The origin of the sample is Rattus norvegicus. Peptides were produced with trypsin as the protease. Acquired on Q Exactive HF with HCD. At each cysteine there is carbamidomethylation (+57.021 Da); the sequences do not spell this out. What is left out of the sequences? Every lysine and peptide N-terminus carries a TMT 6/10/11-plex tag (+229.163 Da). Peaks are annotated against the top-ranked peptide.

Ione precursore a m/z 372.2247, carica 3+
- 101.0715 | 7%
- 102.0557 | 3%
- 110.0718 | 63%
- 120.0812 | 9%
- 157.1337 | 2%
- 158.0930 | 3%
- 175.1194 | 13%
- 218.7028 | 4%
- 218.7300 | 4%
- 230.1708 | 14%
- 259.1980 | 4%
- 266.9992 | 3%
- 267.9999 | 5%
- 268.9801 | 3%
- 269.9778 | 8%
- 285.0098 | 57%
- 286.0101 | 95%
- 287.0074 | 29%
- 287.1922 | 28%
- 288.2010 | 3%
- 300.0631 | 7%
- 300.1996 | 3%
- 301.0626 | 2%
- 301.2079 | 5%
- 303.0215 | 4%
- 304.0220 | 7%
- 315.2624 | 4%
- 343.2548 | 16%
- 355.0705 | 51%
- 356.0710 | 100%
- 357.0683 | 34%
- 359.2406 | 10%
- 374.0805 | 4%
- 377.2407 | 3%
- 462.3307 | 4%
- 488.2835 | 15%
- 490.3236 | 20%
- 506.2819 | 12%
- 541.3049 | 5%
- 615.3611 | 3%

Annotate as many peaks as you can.
y1 +R	175.1194
y2 +L	288.2010
y3 +A	359.2406
y4 +E	488.2835
b1 +I	343.2548
b2 +F	490.3236
y1-NH3	158.0930
a1	315.2624
a2	462.3307
imm E	102.0557
imm H	110.0718
imm F	120.0812
intact tag	230.1708

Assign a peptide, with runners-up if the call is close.
#1 IFHEALR, very strong, 98%

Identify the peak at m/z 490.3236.
m/z 490.3236, ion b2, the first 2 residues (IF), charge 1+.